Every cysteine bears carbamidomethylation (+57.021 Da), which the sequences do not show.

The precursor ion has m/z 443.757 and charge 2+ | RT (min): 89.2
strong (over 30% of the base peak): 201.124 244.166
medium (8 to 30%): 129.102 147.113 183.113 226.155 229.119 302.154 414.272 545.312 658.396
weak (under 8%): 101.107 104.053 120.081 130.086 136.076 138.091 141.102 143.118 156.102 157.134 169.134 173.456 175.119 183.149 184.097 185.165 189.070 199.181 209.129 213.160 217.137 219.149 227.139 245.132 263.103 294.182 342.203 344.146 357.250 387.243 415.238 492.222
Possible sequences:
  DLLMGLPK 0.99
PTMs: none; Molecular formula: C40H71N9O11S; Matched intensity: 84%; Cleavages seen: 6 of 7; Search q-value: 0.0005; Protein match: Cell shape-determining protein MreB (ppx2, D5RB70); Location: 235-242; Organism: Fusobacterium nucleatum; Measured neutral mass: 885.499 Da
What each peak is: immonium K (101.107) | immonium M (104.053) | y1-H2O (129.102) | y1-NH3 (130.086) | y1 (147.113) | int MG (189.070) | a2 (201.124) | int LM-CO (217.137) | y2-H2O (226.155) | y2-NH3 (227.139) | b2 (229.119) | y2 (244.166) | int LM (245.132) | int LMG (302.154) | b3 (342.203) | y3 (357.250) | y4 (414.272) | int LLMG (415.238) | y5 (545.312) | y6 (658.396)

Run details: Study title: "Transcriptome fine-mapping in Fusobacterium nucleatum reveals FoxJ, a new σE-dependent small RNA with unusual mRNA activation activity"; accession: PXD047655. Derived from Fusobacterium nucleatum subsp. nucleatum ATCC 23726. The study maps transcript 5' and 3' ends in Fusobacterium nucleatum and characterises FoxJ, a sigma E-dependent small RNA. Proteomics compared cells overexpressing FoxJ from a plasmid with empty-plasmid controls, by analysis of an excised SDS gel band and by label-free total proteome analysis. Experimental condition: strain: ATCC 23726; material: cells; genome: NZ_CP028109.1. Protease for the digest: trypsin. Instrument: Orbitrap Fusion (fragmentation by HCD).